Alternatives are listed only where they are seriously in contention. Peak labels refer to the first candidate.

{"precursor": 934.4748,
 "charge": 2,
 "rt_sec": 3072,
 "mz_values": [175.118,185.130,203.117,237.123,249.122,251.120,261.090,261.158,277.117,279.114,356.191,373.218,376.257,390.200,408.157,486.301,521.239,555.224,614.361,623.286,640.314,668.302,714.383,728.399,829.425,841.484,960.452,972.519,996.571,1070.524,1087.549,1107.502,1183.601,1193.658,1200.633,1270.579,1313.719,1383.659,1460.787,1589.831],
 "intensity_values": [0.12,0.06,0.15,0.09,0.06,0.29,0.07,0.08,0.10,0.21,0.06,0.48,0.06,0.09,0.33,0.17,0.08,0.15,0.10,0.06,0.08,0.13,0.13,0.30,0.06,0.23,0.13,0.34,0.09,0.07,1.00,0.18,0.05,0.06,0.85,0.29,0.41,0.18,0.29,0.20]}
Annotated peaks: 175.118 (y1) | 249.122 (int(EF-28)) | 251.120 (a2) | 261.090 (int(ME)) | 261.158 (int(FL)) | 277.117 (int(EF)) | 279.114 (b2) | 356.191 (y3-17) | 373.218 (y3) | 390.200 (int(EFL)) | 408.157 (b3) | 486.301 (y4) | 521.239 (int(MEFL)) | 555.224 (b4) | 614.361 (y5) | 640.314 (a5) | 668.302 (b5) | 728.399 (y6) | 841.484 (y7) | 972.519 (y8) | 1070.524 (y9-17) | 1087.549 (y9) | 1183.601 (y10-17) | 1200.633 (y10) | 1313.719 (y11) | 1460.787 (y12) | 1589.831 (y13)
Rank 1: FMEFLIDMLNQLPTR (confidence 99%)
Modifications: none; Calculated mass: 1866.9372 Da; Precursor mass error: -1.2 ppm; Matched intensity: 81%; Bond coverage: 12 of 14

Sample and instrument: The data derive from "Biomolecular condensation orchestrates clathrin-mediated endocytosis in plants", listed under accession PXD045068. The origin of the sample is Arabidopsis thaliana. PSB-D Arabidopsis cell suspension cultures expressing AtEH1-linker-TurboID; biotinylated proteins streptavidin-enriched and digested; LC-MS/MS on Q Exactive; Mascot search; enrichment scored against unrelated-bait TurboID datasets. Sample conditions: strain: PSB-D; material: cell suspension culture. Protein digestion was performed with trypsin. The instrument used was Q Exactive.